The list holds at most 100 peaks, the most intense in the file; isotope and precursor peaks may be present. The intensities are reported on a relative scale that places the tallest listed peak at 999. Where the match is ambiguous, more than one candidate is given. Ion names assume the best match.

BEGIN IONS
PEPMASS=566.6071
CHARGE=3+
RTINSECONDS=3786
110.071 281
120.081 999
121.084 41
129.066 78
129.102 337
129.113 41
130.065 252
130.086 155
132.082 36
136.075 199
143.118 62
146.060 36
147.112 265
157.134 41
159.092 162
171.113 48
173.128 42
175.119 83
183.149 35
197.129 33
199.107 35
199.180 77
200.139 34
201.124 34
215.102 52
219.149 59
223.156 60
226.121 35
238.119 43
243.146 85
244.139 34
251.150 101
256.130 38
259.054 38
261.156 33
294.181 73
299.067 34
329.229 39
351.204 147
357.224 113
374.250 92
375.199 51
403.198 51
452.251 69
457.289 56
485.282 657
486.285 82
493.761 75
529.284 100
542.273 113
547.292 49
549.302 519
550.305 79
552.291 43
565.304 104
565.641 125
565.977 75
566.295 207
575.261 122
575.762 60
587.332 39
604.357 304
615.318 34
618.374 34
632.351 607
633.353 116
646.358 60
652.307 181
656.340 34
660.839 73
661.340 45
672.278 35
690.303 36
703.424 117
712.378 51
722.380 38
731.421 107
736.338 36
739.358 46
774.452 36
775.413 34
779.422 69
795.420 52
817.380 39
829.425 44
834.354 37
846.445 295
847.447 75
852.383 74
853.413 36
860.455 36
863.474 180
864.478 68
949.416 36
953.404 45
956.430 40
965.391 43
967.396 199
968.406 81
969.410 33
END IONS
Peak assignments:
- 175.119: y1
- 949.416: y8
- 575.261: y10^2+
- 652.307: y12^2+
- 736.338: y14^2+
- 452.251: b5
- 549.302: b6
- 129.113: immonium R
- 550.305: b6 M+1
- 575.762: y10^2+ M+1
Ranking:
1. [Acetyl]-ALPAGPAEAAC[Carbamidomethyl]ALC[Carbamidomethyl]QR (about even)

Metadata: The study covers Homo sapiens and Mus musculus. Conditions of this sample: strain: C57BL/6; material: cerebellum; genotype: wild type; extract: whole tissue lysate (8 M urea); method: Orbitrap Exploris 480. The protease used was trypsin. Fragmentation type: HCD.